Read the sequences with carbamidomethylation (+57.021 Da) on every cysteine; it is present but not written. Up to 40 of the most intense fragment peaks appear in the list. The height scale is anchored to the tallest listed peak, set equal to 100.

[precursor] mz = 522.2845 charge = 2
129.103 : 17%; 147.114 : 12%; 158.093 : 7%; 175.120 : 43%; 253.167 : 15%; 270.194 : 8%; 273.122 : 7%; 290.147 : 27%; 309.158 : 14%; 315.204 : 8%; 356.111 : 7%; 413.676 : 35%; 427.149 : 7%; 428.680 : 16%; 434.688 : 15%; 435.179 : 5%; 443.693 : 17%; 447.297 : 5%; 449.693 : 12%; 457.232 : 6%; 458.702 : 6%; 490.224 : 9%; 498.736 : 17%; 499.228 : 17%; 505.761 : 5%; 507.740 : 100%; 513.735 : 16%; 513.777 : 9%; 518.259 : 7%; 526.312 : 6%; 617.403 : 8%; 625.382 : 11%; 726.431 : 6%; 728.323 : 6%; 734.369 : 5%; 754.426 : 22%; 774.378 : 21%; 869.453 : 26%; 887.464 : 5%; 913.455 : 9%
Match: LRQQVEDR, 0.99
Elemental formula: C42H74N16O15
Monoisotopic mass: 1042.5520 Da
Intensity explained: 39%
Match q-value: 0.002
Measured neutral mass: 1042.554 Da
Order taken from the database: L1-R2
What each peak is:
- 175.120: y1
- 290.147: y2
- 869.453: b7
- 754.426: b6
- 774.378: y6
- 253.167: b2-NH3
- 625.382: b5
- 913.455: y7-NH3
- 513.777: precursor-NH3++
- 270.194: b2
- 273.122: y2-NH3
- 158.093: y1-NH3
- 518.259: y4
- 526.312: b4
- 726.431: a6
- 457.232: y7-NH3++

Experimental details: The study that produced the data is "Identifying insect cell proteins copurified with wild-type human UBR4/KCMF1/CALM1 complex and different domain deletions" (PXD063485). Sample organism: Trichoplusia ni. For digestion, trypsin was used. Acquisition details: instrument Orbitrap Exploris 480, fragmentation HCD.